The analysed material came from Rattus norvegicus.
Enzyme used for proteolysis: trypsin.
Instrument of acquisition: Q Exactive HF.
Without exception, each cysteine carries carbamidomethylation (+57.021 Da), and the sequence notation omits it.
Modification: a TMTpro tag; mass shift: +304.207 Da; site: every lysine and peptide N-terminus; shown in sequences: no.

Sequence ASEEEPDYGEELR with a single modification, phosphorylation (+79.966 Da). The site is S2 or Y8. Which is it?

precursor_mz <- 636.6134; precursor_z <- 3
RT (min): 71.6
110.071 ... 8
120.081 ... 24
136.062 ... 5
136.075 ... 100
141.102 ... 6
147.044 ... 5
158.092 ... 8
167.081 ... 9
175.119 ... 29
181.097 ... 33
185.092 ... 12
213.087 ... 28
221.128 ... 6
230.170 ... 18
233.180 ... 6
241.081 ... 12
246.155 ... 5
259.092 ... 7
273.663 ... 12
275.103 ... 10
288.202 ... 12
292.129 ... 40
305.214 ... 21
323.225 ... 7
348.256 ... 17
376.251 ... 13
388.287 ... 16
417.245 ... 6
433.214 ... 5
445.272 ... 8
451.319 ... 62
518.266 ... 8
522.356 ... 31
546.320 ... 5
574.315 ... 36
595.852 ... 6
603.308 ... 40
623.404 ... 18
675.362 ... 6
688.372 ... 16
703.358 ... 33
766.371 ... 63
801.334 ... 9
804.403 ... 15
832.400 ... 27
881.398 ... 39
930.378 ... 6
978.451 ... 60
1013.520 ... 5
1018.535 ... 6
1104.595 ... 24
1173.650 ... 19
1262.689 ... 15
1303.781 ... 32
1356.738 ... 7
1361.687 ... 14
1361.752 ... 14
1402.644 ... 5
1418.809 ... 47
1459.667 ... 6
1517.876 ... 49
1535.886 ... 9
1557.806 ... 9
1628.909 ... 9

What is seen for y6 at 766.371, y7 at 881.398 and y8 at 978.451 fits S2 and does not fit Y8. The modified site is S2, giving AS(+79.97)EEEPDYGEELR.

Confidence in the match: 99%
Peak assignments:
136.075  imm(Y)
158.092  y1-NH3
175.119  y1
185.092  int. PD-CO
213.087  int. PD
241.081  int. EE-H2O
259.092  int. EE
288.202  y2
305.214  cleaved tag
348.256  a1
376.251  b1
417.245  y3
445.272  b2-H3PO4
574.315  b3-H3PO4
603.308  y5
703.358  b4-H3PO4
766.371  y6
801.334  b4
832.400  b5-H3PO4
881.398  y7
930.378  b5
978.451  y8